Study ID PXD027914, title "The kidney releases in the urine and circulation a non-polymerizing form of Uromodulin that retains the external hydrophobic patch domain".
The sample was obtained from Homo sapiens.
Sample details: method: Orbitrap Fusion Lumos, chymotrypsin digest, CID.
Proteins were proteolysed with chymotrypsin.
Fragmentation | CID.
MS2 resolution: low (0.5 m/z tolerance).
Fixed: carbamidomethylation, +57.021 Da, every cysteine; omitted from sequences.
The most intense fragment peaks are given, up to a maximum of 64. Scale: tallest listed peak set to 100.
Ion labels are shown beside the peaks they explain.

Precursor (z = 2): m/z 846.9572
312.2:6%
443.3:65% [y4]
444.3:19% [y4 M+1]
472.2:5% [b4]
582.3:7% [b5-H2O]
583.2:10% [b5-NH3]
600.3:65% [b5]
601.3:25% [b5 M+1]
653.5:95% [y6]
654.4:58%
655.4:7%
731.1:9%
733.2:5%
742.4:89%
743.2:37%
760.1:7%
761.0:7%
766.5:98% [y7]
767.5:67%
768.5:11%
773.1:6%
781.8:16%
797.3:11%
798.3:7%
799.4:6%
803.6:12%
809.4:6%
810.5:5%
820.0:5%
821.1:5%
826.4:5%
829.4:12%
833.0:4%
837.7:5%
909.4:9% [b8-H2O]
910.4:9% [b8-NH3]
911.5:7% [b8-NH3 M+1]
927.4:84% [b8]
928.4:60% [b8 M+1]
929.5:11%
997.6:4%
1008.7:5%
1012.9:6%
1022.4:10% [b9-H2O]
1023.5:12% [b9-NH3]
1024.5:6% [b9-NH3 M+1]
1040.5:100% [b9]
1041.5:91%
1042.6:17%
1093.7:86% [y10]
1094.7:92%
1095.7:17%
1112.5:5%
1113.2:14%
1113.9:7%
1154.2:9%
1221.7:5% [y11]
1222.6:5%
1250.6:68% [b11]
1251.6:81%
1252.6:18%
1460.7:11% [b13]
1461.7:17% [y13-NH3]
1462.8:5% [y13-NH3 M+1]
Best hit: VDEQQPTEIPIPITL [0.99]
Elemental formula: C76H125N17O26 | Calculated monoisotopic mass: 1691.8982 Da | Mass error: +1.0 ppm | Backbone bonds with an ion: 6 of 14 | Protein match: T-cell immunomodulatory protein (ITFG1, Q8TB96) | Location: 320-334 | Organism: Homo sapiens | Precursor neutral mass: 1691.900 Da | Residues whose order the peaks leave open: V1-Q4, P6-E8, P10-I11, P12-I13, T14-L15